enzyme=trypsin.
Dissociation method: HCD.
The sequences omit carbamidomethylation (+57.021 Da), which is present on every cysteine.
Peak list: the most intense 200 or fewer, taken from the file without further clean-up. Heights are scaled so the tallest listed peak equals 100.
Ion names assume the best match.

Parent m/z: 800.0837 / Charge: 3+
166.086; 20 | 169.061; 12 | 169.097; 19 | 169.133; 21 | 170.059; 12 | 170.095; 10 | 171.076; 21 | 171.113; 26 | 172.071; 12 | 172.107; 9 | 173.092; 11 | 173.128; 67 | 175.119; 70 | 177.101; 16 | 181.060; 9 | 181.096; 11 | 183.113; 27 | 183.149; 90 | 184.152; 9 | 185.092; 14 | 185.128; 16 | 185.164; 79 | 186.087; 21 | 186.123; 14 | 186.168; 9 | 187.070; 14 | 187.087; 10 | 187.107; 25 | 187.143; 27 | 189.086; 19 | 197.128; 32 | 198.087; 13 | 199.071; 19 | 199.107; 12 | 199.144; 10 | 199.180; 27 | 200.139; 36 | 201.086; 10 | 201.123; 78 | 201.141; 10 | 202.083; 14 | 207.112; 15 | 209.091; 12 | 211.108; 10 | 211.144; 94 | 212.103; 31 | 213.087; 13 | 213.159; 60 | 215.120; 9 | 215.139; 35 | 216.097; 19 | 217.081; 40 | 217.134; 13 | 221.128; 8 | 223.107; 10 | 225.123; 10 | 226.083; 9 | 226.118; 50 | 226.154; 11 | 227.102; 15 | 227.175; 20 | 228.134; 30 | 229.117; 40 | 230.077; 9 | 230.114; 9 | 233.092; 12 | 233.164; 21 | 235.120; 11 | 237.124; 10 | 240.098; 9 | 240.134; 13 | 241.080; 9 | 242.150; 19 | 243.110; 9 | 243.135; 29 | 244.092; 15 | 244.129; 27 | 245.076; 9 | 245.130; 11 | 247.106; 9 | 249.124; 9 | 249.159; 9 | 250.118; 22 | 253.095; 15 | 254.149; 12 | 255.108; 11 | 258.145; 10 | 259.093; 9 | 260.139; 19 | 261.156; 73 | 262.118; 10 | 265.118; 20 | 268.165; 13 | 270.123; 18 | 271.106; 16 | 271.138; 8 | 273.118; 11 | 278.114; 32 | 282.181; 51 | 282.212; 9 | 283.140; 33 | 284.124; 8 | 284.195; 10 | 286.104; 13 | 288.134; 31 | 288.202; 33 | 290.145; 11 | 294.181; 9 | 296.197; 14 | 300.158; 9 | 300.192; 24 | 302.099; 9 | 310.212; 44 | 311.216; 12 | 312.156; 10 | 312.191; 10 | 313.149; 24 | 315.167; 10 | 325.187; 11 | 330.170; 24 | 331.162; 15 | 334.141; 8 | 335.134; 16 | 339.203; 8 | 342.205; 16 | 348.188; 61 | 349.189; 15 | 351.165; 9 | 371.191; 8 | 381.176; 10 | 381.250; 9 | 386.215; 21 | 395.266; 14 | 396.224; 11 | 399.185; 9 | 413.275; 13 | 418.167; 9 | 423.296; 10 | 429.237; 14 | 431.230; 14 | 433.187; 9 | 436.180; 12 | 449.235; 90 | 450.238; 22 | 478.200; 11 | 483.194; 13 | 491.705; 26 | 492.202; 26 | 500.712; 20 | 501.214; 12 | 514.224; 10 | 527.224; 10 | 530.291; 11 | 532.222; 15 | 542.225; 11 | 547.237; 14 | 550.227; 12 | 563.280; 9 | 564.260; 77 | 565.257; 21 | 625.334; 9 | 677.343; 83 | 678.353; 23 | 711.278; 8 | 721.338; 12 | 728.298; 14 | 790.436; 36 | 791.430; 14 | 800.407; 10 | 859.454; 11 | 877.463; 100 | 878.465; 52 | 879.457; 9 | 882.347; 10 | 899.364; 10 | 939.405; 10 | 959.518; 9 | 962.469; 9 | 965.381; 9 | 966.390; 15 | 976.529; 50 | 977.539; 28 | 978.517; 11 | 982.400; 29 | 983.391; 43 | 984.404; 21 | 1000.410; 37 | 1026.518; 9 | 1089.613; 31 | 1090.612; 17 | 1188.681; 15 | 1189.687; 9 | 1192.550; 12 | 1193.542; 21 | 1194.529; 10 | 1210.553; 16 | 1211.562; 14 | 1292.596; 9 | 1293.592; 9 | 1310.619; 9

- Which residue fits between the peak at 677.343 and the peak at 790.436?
  The spacing of 113.093 matches leucine or isoleucine (L/I), whose residue mass is 113.084.

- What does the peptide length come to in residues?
  Its length is 21 residues.

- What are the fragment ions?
  261.156 = y2, 348.188 = y3, 449.235 = y4, 225.123 = y4++, 564.260 = y5, 677.343 = y6, 790.436 = y7, 877.463 = y8, 976.529 = y9, 1089.613 = y10, 1188.681 = y11, 288.134 = b2, 728.298 = b5, 899.364 = b7, 1000.410 = b8, 1210.553 = b10, 244.129 = y2-NH3, 331.162 = y3-NH3, 166.086 = y3-NH3++, 431.230 = y4-H2O, 330.170 = y6-H2O++, 859.454 = y8-H2O, 270.123 = b2-H2O, 433.187 = b3-H2O, 711.278 = b5-NH3, 882.347 = b7-NH3, 982.400 = b8-H2O, 983.391 = b8-NH3, 1192.550 = b10-H2O, 1292.596 = b11-NH3, 260.139 = a2, 255.108 = GNT-H2O internal, 273.118 = GNT internal, 282.181 = IVS-H2O internal, 294.181 = TPL-H2O internal, 300.192 = IVS internal, 310.212 = PLV internal, 312.191 = TPL internal, 313.149 = NTP internal, 335.134 = NYG internal, 413.275 = IVSL internal, 423.296 = PLVI internal, 429.237 = SLLD internal, 436.180 = YGNT internal, 542.225 = TYNY internal, 245.130 = y2-NH3 iso1, 311.216 = PLV internal iso1, 349.189 = y3 iso1, 450.238 = y4 iso1, 678.353 = y6 iso1, 878.465 = y8 iso1, 977.539 = y9 iso1, 1090.612 = y10 iso1, 1189.687 = y11 iso1, 1211.562 = b10 iso1, 1293.592 = b11-NH3 iso1

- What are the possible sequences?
  WTYNYGNTPLVIVSLLDTSNK - 99%

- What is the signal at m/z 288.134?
  That peak, m/z 288.134, is b2: the first 2 residues (WT), charge 1+.

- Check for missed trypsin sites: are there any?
  None present.

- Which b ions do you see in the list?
  b2, b5, b7, b8 and b10.